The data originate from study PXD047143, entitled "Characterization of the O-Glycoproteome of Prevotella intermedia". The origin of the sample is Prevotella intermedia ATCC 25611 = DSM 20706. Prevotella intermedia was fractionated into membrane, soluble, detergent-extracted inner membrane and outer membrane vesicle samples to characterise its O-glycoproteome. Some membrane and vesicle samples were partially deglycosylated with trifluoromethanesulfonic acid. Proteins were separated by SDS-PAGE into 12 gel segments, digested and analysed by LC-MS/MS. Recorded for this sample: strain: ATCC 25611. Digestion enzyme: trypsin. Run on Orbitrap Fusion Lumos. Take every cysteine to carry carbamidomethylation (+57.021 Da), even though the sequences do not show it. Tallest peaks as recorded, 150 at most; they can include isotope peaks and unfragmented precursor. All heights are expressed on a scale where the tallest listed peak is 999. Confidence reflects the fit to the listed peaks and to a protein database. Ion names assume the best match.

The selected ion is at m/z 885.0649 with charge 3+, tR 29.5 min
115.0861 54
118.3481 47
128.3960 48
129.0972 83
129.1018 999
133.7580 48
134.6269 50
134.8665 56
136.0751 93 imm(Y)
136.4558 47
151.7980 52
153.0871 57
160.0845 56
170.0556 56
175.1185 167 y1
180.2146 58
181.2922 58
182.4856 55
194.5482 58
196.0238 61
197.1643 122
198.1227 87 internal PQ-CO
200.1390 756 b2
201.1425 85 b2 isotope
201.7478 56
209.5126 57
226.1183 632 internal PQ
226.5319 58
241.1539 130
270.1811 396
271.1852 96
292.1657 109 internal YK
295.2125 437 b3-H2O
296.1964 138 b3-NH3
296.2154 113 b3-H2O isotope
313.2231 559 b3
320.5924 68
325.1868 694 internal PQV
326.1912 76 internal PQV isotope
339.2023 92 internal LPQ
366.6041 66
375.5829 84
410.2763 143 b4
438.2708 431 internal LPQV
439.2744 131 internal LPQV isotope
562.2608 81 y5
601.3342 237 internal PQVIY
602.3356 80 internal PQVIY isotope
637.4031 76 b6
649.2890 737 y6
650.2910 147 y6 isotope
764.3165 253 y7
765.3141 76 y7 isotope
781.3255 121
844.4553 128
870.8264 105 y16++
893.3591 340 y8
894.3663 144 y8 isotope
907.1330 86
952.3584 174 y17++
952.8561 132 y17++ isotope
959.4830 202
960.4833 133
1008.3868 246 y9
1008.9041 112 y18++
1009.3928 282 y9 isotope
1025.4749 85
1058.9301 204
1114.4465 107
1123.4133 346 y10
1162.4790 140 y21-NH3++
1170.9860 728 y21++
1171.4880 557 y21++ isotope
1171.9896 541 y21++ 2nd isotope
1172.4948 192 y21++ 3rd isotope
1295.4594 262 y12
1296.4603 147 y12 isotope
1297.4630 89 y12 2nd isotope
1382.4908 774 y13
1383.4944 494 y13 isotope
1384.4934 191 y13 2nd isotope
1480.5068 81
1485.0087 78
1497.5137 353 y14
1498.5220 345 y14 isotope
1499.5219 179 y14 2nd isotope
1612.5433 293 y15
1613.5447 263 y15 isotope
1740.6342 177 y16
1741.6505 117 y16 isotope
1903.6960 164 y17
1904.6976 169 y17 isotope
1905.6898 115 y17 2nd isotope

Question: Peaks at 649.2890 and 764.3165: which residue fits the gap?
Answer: A difference of 115.0275 is observed; it matches aspartate (D), residue mass 115.0269.

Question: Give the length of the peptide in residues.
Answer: Peptide length = 24 residues.

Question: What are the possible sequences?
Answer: AKLPQVIYKDN(deam)SGDDDEDSGNSER [98%]

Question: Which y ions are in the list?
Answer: y1, y5, y6, y7, y8, y9, y10, y12, y13, y14, y15, y16, y17, y18 and y21.

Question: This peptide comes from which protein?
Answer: Uncharacterized protein (PI172_0601, A0AAD1F6P0), residues 95 to 118; the same sequence is also encoded elsewhere (other genes: 3).